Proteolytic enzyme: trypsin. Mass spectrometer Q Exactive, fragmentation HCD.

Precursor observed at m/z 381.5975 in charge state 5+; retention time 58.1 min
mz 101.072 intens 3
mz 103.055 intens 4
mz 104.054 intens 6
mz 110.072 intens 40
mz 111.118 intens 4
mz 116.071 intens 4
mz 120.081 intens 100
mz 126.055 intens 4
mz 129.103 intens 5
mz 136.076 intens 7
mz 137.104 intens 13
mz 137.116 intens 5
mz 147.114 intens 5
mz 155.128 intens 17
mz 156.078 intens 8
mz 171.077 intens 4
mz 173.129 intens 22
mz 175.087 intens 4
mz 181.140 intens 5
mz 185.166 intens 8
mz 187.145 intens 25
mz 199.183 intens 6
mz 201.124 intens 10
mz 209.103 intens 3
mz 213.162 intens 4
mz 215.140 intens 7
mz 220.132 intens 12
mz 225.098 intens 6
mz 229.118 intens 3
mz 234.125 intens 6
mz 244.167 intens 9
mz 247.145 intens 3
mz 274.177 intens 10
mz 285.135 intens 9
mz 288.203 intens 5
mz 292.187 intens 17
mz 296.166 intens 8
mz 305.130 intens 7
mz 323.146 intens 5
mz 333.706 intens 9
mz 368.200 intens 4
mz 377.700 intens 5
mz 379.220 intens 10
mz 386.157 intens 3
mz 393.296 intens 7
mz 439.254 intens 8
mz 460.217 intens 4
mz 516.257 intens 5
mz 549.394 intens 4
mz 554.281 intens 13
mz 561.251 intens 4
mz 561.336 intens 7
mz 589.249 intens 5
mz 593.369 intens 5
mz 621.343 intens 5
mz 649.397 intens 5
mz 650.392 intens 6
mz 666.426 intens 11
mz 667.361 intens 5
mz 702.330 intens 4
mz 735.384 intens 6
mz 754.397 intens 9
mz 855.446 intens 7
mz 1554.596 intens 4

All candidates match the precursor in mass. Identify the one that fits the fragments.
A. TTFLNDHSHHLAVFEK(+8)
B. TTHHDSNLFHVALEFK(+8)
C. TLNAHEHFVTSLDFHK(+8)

TLNAHEHFVTSLDFHK(+8), listed as C. Matches (b and y ions) = 1 for A, 1 for B and 10 for C.

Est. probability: 99%
Matched peaks: 110.072 -> immonium H; 120.081 -> immonium F; 137.116 -> y1-H2O; 155.128 -> y1; 173.129 -> internal VT-CO; 187.145 -> a2; 201.124 -> internal VT; 209.103 -> internal AH; 215.140 -> b2; 220.132 -> y3^2; 229.118 -> internal LD; 247.145 -> internal FV; 274.177 -> y2-H2O; 285.135 -> internal HF; 292.187 -> y2; 323.146 -> internal NAH; 377.700 -> y6^2; 439.254 -> y3; 516.257 -> b9-H2O^2; 554.281 -> y4; 667.361 -> y5; 754.397 -> y6; 855.446 -> y7